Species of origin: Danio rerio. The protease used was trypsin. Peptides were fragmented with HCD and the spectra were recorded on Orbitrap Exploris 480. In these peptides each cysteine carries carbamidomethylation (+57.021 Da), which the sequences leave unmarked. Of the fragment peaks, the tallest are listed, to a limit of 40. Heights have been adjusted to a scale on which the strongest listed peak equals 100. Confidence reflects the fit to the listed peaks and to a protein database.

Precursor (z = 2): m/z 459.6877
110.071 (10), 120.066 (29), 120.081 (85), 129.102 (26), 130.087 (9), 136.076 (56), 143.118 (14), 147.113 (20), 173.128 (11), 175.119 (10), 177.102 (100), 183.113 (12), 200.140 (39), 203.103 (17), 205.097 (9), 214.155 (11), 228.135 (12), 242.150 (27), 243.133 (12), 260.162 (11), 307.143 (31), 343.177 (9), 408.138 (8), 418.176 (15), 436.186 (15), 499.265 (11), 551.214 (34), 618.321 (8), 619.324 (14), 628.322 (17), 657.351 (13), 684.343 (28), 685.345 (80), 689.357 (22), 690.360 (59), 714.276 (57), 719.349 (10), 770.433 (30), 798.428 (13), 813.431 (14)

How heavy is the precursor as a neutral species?
Computed: 917.361 Da. Method: (m/z − 1.00728) × 2.

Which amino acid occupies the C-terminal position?
That is lysine (K).

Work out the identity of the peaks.
* 147.113 = y1
* 307.143 = y2
* 436.186 = y3
* 551.214 = y4
* 714.276 = y5
* 205.097 = b2
* 129.102 = y1-18
* 130.087 = y1-17
* 418.176 = y3-18
* 177.102 = a2
* 408.138 = YDE internal
* 120.081 = immonium F
* 136.076 = immonium Y

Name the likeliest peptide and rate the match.
  GFYDECK (0.99)